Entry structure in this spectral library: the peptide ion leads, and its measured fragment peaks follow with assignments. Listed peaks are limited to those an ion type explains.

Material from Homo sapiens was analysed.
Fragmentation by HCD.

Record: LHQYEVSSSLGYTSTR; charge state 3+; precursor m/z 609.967
	110.071	3 (H immonium)
	136.075	9 (Y immonium)
	173.128	3 (internal SL-CO)
	175.119	4 (y1)
	201.124	2 (internal SL)
	251.150	10 (b2)
	336.163	3 (b5^2+)
	363.198	9 (y3)
	379.208	10 (b3)
	385.695	3 (b6^2+)
	420.209	3 (b7-H2O^2+)
	429.209	12 (b7^2+)
	464.246	17 (y4)
	507.238	4 (b9-H2O^2+)
	627.310	23 (y5)
	666.318	3 (y6-H2O)
	671.317	19 (b5)
	684.329	100 (y6)
	770.384	26 (b6)
	797.411	12 (y7)
	839.407	3 (b7-H2O)
	857.415	8 (b7)
	884.445	9 (y8)
	926.434	3 (b8-H2O)
	971.474	4 (y9)
	1013.463	9 (b9-H2O)
	1031.487	4 (b9)
	1201.571	3 (b11)
Certainty: 99%

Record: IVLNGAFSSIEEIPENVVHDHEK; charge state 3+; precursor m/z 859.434
	110.071	3 (H immonium)
	120.081	16 (F immonium)
	129.102	6 (y1-H2O)
	183.112	3 (internal SI-H2O)
	185.164	63 (a2)
	201.123	3 (internal SI)
	213.159	55 (b2)
	228.133	6 (internal LN)
	243.108	7 (internal NGA)
	259.091	6 (internal EE)
	285.154	8 (internal LNG)
	326.242	11 (b3)
	341.143	5 (internal PEN)
	372.175	5 (internal IEE)
	413.213	10 (y3)
	510.221	4 (y4-H2O)
	528.239	10 (y4)
	602.290	25 (y10^2+)
	665.297	16 (y5)
	723.346	3 (y12^2+)
	764.370	12 (y6)
	787.871	6 (y13^2+)
	788.380	9 (y13^2+ isotope)
	863.429	5 (y7)
	887.932	5 (y15^2+)
	888.427	7 (y15^2+ isotope)
	931.447	13 (y16^2+)
	977.474	8 (y8)
	1004.988	15 (y17^2+)
	1040.507	5 (y18^2+)
	1069.014	9 (y19^2+)
	1126.035	12 (y20^2+)
	1173.572	3 (y21-H2O^2+)
	1174.065	9 (y21-NH3^2+)
	1182.576	17 (y21^2+)
	1185.555	10 (y10-H2O)
	1203.573	100 (y10)
	1316.650	11 (y11)
	1445.709	8 (y12)
	1574.735	11 (y13)
Certainty: 99%

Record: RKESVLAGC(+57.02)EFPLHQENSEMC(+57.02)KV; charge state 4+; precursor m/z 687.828
	120.080	46 (F immonium)
	133.043	69 (C(cam) immonium)
	246.181	83 (y2)
	289.096	23 (internal AGC(+57.02))
	291.671	23 (b5-H2O^2+)
	347.101	46 (internal GC(+57.02)E)
	406.211	68 (y3)
	414.245	25 (b3)
	420.172	15 (internal MC(+57.02)K)
	437.148	18 (internal C(+57.02)EF)
	483.267	16 (b4-H2O)
	501.278	26 (b4)
	537.251	32 (y4)
	565.784	19 (b10^2+)
	572.350	81 (a5)
	600.345	100 (b5)
	631.268	38 (y10^2+)
	685.437	43 (a6)
	713.429	75 (b6)
	736.336	79 (y12^2+)
	756.471	34 (a7)
	784.467	54 (b7)
	809.870	46 (y13^2+)
	841.487	45 (b8)
	865.386	15 (y14-H2O^2+)
	867.364	15 (y7)
	982.917	30 (y16^2+)
	996.409	20 (y8)
	1018.436	23 (y17^2+)
	1066.462	18 (y18-NH3^2+)
	1124.469	27 (y9)
	1261.527	27 (y10)
	1471.664	33 (y12)
Certainty: 99%